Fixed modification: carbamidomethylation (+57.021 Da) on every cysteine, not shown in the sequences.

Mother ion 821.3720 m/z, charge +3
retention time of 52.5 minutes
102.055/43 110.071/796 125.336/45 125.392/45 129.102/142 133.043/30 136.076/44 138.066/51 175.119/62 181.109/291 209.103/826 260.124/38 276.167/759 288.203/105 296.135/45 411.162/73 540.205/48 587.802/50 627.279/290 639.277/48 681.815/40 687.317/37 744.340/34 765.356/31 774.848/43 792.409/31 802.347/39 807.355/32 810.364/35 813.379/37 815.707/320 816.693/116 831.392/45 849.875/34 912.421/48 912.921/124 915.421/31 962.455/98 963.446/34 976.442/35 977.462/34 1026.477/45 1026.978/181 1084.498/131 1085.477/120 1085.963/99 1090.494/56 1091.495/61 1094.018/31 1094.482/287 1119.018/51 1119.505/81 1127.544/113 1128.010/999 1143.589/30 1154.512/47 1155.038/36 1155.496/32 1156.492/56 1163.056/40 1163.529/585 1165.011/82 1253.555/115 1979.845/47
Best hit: HASDEVYLGERDNPNWTSDTR [very strong, 99%]
Modified residues: none; Calculated mass: 2461.0894 Da; Backbone bonds with an ion: 11 of 20; Precursor neutral mass: 2461.094 Da; Order not fixed by the main ion series: H1-A2, Y7-L8, G9-D12, P14-N15, W16-D19
Peak identities: E immonium 102.06, H immonium 110.07, Y immonium 136.08, y1 175.12, a2 181.11, b2 209.10, y2 276.17, b3 296.14, b4 411.16, b5 540.21, b6 639.28, y6 765.36, y15^2 912.42, b8 915.42, y8 976.44, y17^2 1026.48, y9 1090.49, y9 M+1 1091.50, y20-NH3^2 1154.51

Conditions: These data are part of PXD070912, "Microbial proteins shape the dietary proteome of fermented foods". Sample details: material: tempeh; extract: SDS lysate, S-Trap tryptic peptides. Protease: trypsin. The instrument was Orbitrap Exploris 480, and the fragmentation method was HCD.